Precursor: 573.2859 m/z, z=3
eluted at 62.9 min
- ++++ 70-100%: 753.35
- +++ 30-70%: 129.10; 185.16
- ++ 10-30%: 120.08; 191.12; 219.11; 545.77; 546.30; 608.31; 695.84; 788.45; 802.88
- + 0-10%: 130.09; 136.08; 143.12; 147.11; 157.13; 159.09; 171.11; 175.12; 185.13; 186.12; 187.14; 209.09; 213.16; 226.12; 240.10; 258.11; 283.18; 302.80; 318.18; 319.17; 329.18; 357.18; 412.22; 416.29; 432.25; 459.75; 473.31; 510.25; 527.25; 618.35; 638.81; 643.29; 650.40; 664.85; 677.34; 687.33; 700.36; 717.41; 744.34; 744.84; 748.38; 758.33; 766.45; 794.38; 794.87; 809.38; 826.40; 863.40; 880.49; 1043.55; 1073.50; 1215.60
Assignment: LVDNWARDAMNLSGR, secure
Modifications: none; Calculated mass: 1716.8366 Da; Bond coverage: 13 of 14; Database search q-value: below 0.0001; Taxon: Mus musculus; Precursor neutral mass: 1716.836 Da; Order not shown by the fragments: S13-G14
Ions assigned:
- 159.09: W immonium
- 175.12: y1+
- 185.16: a2+
- 213.16: b2+
- 319.17: y3+
- 432.25: y4+
- 510.25: y9++
- 545.77: y10++
- 546.30: y5+
- 638.81: y11++
- 677.34: y6+
- 687.33: y12-NH3++
- 695.84: y12++
- 744.34: y13-H2O++
- 744.84: y13-NH3++
- 748.38: y7+
- 753.35: y13++
- 802.88: y14++
- 863.40: y8+

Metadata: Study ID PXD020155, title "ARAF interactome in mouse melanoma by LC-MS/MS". Taxon: Mus musculus. Recorded for this sample: strain: NRAS-mutated mouse melanoma cells; material: cultured melanoma cells; medium: HAM F-12 with 10% fetal bovine serum; extract: anti-ARAF immunoprecipitation, on-bead tryptic digest. Proteins were digested with trypsin. Run on Q Exactive HF-X, fragmented with HCD.